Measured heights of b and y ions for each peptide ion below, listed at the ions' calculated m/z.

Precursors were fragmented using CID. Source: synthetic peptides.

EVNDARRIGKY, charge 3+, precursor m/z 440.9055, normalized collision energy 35
<pre>
685.326 : 1 (b6)
636.383 : 1 (y5)
596.333 : 6 (y10^2)
570.318 : 100 (b10^2)
546.799 : 65 (y9^2)
529.225 : 1 (b5)
506.270 : 10 (b9^2)
489.778 : 7 (y8^2)
480.282 : 2 (y4)
477.759 : 1 (b8^2)
458.188 : 7 (b4)
432.264 : 92 (y7^2)
421.217 : 3 (b7^2)
367.198 : 1 (y3)
343.167 : 1 (b6^2)
343.161 : 1 (b3)
318.695 : 2 (y5^2)
310.176 : 1 (y2)
240.644 : 1 (y4^2)
229.118 : 3 (b2)
184.102 : 1 (y3^2)
182.081 : 16 (y1)
</pre>

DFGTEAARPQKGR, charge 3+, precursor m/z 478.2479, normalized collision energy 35
<pre>
883.522 : 1 (y8)
848.390 : 1 (b8)
692.289 : 1 (b7)
659.355 : 1 (y12^2)
629.812 : 1 (b12^2)
621.251 : 1 (b6)
585.821 : 100 (y11^2)
557.310 : 10 (y10^2)
550.214 : 1 (b5)
537.254 : 1 (b10^2)
506.786 : 11 (y9^2)
488.294 : 1 (y4)
442.265 : 9 (y8^2)
424.698 : 1 (b8^2)
421.172 : 3 (b4)
406.746 : 6 (y7^2)
371.228 : 2 (y6^2)
360.235 : 1 (y3)
320.124 : 2 (b3)
293.177 : 1 (y5^2)
263.103 : 10 (b2)
232.140 : 1 (y2)
175.119 : 2 (y1)
</pre>

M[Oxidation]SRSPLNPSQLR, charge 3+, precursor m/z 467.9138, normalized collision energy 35
<pre>
1167.659 : 1 (y10)
827.473 : 1 (y7)
802.388 : 23 (b7)
714.389 : 17 (y6)
688.345 : 24 (b6)
627.849 : 6 (y11^2)
614.311 : 1 (b11^2)
600.346 : 100 (y5)
584.333 : 3 (y10^2)
575.261 : 1 (b5)
557.769 : 2 (b10^2)
506.283 : 1 (y9^2)
503.294 : 10 (y4)
493.740 : 4 (b9^2)
478.208 : 1 (b4)
450.224 : 10 (b8^2)
416.262 : 8 (y3)
414.240 : 1 (y7^2)
401.697 : 68 (b7^2)
391.176 : 1 (b3)
357.698 : 29 (y6^2)
344.676 : 19 (b6^2)
300.677 : 73 (y5^2)
288.203 : 5 (y2)
288.134 : 5 (b5^2)
239.608 : 1 (b4^2)
235.075 : 1 (b2)
196.092 : 1 (b3^2)
175.119 : 2 (y1)
</pre>

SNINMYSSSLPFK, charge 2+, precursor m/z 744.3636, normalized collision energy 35
<pre>
1341.614 : 7 (b12)
1286.645 : 16 (y11)
1194.546 : 2 (b11)
1173.561 : 72 (y10)
1097.493 : 51 (b10)
1059.518 : 31 (y9)
984.409 : 13 (b9)
928.477 : 86 (y8)
897.377 : 6 (b8)
810.345 : 7 (b7)
765.414 : 57 (y7)
723.313 : 25 (b6)
678.382 : 25 (y6)
643.826 : 20 (y11^2)
591.350 : 16 (y5)
587.284 : 1 (y10^2)
560.250 : 39 (b5)
530.263 : 1 (y9^2)
504.318 : 34 (y4)
429.209 : 7 (b4)
391.234 : 100 (y3)
383.211 : 1 (y7^2)
315.166 : 11 (b3)
294.181 : 6 (y2)
</pre>

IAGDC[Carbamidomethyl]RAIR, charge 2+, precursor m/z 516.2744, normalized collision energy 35
<pre>
918.457 : 1 (y8)
857.430 : 13 (b8)
847.420 : 1 (y7)
790.399 : 1 (y6)
744.346 : 3 (b7)
675.372 : 1 (y5)
673.309 : 3 (b6)
517.208 : 1 (b5)
459.732 : 9 (y8^2)
429.219 : 1 (b8^2)
424.214 : 4 (y7^2)
395.703 : 2 (y6^2)
372.677 : 1 (b7^2)
359.240 : 6 (y3)
357.177 : 1 (b4)
338.190 : 100 (y5^2)
337.158 : 1 (b6^2)
288.203 : 1 (y2)
258.174 : 1 (y4^2)
242.150 : 1 (b3)
185.128 : 2 (b2)
175.119 : 8 (y1)
</pre>

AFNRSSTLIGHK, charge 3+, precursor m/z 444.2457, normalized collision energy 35
<pre>
1047.558 : 1 (b10)
990.537 : 1 (b9)
877.453 : 22 (b8)
842.473 : 2 (y8)
764.369 : 26 (b7)
755.441 : 2 (y7)
668.409 : 13 (y6)
663.321 : 14 (b6)
630.346 : 36 (y11^2)
592.812 : 11 (b11^2)
576.289 : 5 (b5)
567.361 : 42 (y5)
556.812 : 100 (y10^2)
524.283 : 2 (b10^2)
499.791 : 6 (y9^2)
495.772 : 4 (b9^2)
489.257 : 5 (b4)
454.277 : 68 (y4)
421.740 : 13 (y8^2)
382.688 : 7 (b7^2)
378.224 : 2 (y7^2)
341.193 : 48 (y3)
334.708 : 12 (y6^2)
333.156 : 1 (b3)
332.164 : 2 (b6^2)
288.648 : 5 (b5^2)
284.184 : 18 (y5^2)
284.172 : 18 (y2)
245.132 : 1 (b4^2)
227.642 : 12 (y4^2)
219.113 : 12 (b2)
171.100 : 2 (y3^2)
147.113 : 3 (y1)
</pre>

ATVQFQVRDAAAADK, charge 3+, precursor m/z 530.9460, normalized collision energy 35
<pre>
1191.612 : 1 (y11)
1116.580 : 1 (b10)
1045.542 : 1 (b9)
1044.543 : 1 (y10)
930.516 : 1 (b8)
916.485 : 1 (y9)
817.416 : 1 (y8)
774.414 : 1 (b7)
760.397 : 4 (y14^2)
722.863 : 1 (b14^2)
709.873 : 100 (y13^2)
675.346 : 2 (b6)
665.349 : 1 (b13^2)
661.315 : 20 (y7)
660.339 : 79 (y12^2)
629.831 : 1 (b12^2)
596.309 : 59 (y11^2)
594.312 : 1 (b11^2)
558.793 : 2 (b10^2)
547.287 : 1 (b5)
546.288 : 1 (y6)
523.275 : 7 (b9^2)
522.775 : 7 (y10^2)
475.251 : 4 (y5)
465.761 : 3 (b8^2)
458.746 : 9 (y9^2)
409.212 : 8 (y8^2)
404.214 : 2 (y4)
400.219 : 3 (b4)
333.177 : 1 (y3)
331.161 : 1 (y7^2)
272.160 : 1 (b3)
262.140 : 1 (y2)
238.129 : 1 (y5^2)
173.092 : 4 (b2)
</pre>

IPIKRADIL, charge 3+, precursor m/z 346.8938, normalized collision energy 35
<pre>
828.530 : 1 (y7)
794.488 : 1 (b7)
715.446 : 1 (y6)
679.461 : 1 (b6)
587.351 : 1 (y5)
463.295 : 100 (y8^2)
454.290 : 45 (b8^2)
452.323 : 1 (b4)
431.250 : 1 (y4)
414.769 : 7 (y7^2)
397.748 : 9 (b7^2)
358.227 : 1 (y6^2)
340.234 : 1 (b6^2)
324.228 : 1 (b3)
304.716 : 1 (b5^2)
294.179 : 1 (y5^2)
245.186 : 1 (y2)
211.144 : 1 (b2)
132.102 : 5 (y1)
</pre>

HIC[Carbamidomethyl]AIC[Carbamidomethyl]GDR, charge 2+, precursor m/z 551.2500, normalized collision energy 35
<pre>
964.434 : 16 (y8)
927.381 : 7 (b8)
851.350 : 100 (y7)
812.354 : 1 (b7)
755.333 : 2 (b6)
691.319 : 12 (y6)
620.282 : 5 (y5)
595.302 : 4 (b5)
507.198 : 7 (y4)
482.721 : 6 (y8^2)
482.218 : 6 (b4)
464.194 : 1 (b8^2)
426.179 : 1 (y7^2)
411.181 : 1 (b3)
378.170 : 1 (b6^2)
347.167 : 2 (y3)
346.163 : 1 (y6^2)
290.146 : 1 (y2)
254.103 : 1 (y4^2)
251.150 : 25 (b2)
175.119 : 2 (y1)
</pre>

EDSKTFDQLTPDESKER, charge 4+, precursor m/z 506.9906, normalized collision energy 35
<pre>
1165.537 : 1 (b10)
1074.543 : 1 (y9)
1064.490 : 1 (b9)
961.458 : 1 (y8)
951.405 : 1 (b8)
861.397 : 3 (b15^2)
860.411 : 5 (y7)
847.423 : 1 (y14^2)
823.347 : 10 (b7)
797.349 : 1 (b14^2)
783.376 : 1 (y13^2)
763.358 : 2 (y6)
753.833 : 1 (b13^2)
732.852 : 1 (y12^2)
708.320 : 2 (b6)
689.312 : 3 (b12^2)
659.318 : 28 (y11^2)
648.331 : 4 (y5)
632.638 : 8 (y16^3)
631.799 : 2 (b11^2)
617.615 : 3 (b16^3)
601.804 : 40 (y10^2)
583.272 : 3 (b10^2)
574.600 : 100 (b15^3)
565.285 : 13 (y14^3)
561.251 : 3 (b5)
532.748 : 3 (b9^2)
522.586 : 21 (y13^3)
519.289 : 4 (y4)
476.206 : 3 (b8^2)
412.177 : 8 (b7^2)
382.183 : 6 (y6^2)
358.852 : 14 (y9^3)
354.664 : 2 (b6^2)
332.109 : 15 (b3)
324.669 : 9 (y5^2)
304.162 : 4 (y2)
281.129 : 1 (b5^2)
260.148 : 25 (y4^2)
255.124 : 1 (y6^3)
245.077 : 4 (b2)
230.606 : 1 (b4^2)
216.632 : 4 (y3^2)
175.119 : 3 (y1)
173.768 : 1 (y4^3)
</pre>

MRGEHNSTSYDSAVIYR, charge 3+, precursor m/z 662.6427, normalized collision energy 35
<pre>
1261.606 : 3 (y11)
1174.574 : 11 (y10)
1163.490 : 1 (b10)
1073.526 : 27 (y9)
1000.427 : 6 (b9)
986.494 : 32 (y8)
913.394 : 8 (b8)
906.404 : 22 (b16^2)
849.890 : 14 (y15^2)
824.873 : 35 (b15^2)
823.431 : 62 (y7)
821.379 : 14 (y14^2)
812.347 : 11 (b7)
768.331 : 32 (b14^2)
725.315 : 22 (b6)
718.797 : 31 (b13^2)
708.404 : 36 (y6)
688.328 : 6 (y12^2)
683.278 : 28 (b12^2)
639.762 : 44 (b11^2)
631.307 : 100 (y11^2)
621.372 : 49 (y5)
611.272 : 37 (b5)
582.249 : 28 (b10^2)
550.335 : 45 (y4)
537.267 : 10 (y9^2)
500.717 : 20 (b9^2)
474.213 : 17 (b4)
457.201 : 15 (b8^2)
451.266 : 21 (y3)
412.219 : 2 (y7^2)
406.677 : 35 (b7^2)
363.161 : 30 (b6^2)
345.170 : 4 (b3)
338.182 : 13 (y2)
311.190 : 1 (y5^2)
306.140 : 8 (b5^2)
288.149 : 6 (b2)
226.137 : 4 (y3^2)
</pre>

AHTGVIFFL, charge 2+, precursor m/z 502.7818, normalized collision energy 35
<pre>
873.462 : 33 (b8)
796.460 : 1 (y7)
726.393 : 49 (b7)
695.413 : 1 (y6)
638.391 : 1 (y5)
579.325 : 24 (b6)
539.323 : 8 (y4)
467.263 : 2 (y8^2)
466.241 : 11 (b5)
437.235 : 100 (b8^2)
426.239 : 18 (y3)
367.172 : 1 (b4)
363.700 : 5 (b7^2)
310.151 : 1 (b3)
290.166 : 1 (b6^2)
279.170 : 30 (y2)
209.103 : 1 (b2)
</pre>

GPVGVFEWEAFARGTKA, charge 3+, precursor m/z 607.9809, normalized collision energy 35
<pre>
1412.696 : 1 (y12)
1265.627 : 1 (y11)
1219.578 : 1 (b11)
1136.585 : 1 (y10)
1072.510 : 1 (b10)
1001.473 : 1 (b9)
950.505 : 1 (y9)
872.430 : 1 (b8)
834.431 : 31 (y15^2)
821.463 : 1 (y8)
802.896 : 2 (b15^2)
784.896 : 100 (y14^2)
756.386 : 16 (y13^2)
752.373 : 1 (b14^2)
750.426 : 1 (y7)
706.852 : 39 (y12^2)
686.351 : 2 (b7)
633.317 : 10 (y11^2)
603.357 : 1 (y6)
568.796 : 6 (y10^2)
557.308 : 4 (b6)
532.320 : 2 (y5)
475.756 : 2 (y9^2)
411.235 : 3 (y8^2)
410.240 : 6 (b5)
376.219 : 1 (y4)
375.716 : 1 (y7^2)
319.198 : 1 (y3)
311.171 : 2 (b4)
302.182 : 1 (y6^2)
254.150 : 3 (b3)
218.150 : 1 (y2)
</pre>